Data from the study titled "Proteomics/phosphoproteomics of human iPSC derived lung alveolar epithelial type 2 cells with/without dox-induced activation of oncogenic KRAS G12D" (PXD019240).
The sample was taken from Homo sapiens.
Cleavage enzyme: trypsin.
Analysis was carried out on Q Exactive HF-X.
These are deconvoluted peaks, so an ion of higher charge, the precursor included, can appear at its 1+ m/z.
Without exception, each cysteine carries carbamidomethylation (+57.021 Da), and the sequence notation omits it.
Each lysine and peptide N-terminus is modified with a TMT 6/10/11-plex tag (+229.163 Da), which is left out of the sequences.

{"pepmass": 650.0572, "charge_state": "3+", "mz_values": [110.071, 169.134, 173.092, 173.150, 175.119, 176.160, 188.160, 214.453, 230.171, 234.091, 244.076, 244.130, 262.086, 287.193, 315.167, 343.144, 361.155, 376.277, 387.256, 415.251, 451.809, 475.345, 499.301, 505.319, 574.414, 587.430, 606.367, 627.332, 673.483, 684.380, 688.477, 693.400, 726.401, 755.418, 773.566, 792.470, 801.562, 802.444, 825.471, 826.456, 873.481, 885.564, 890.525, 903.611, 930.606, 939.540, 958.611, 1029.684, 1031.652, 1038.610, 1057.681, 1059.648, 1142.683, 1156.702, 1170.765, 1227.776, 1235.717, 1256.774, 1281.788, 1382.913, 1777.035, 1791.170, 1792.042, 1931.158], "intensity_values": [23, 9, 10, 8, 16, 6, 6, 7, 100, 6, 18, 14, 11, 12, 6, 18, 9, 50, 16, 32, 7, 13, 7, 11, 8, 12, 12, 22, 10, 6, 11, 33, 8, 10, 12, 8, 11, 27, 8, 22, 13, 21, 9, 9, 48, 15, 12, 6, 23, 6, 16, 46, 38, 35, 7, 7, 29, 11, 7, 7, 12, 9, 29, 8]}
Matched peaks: 376.277 y1 +K; 505.319 y2 +E; 606.367 y3 +T; 693.400 y4 +S; 792.470 y5 +V; 587.430 b1 +K; 688.477 b2 +T; 801.562 b3 +L; 930.606 b4 +E; 1059.648 b5 +E; 1156.702 b6 +P; 773.566 a3; 1031.652 a5; 230.171 cleaved tag
Putative peptide: KTLEEPVSTEK (99%)
PTMs: only the fixed ones; Share of listed intensity explained: 39%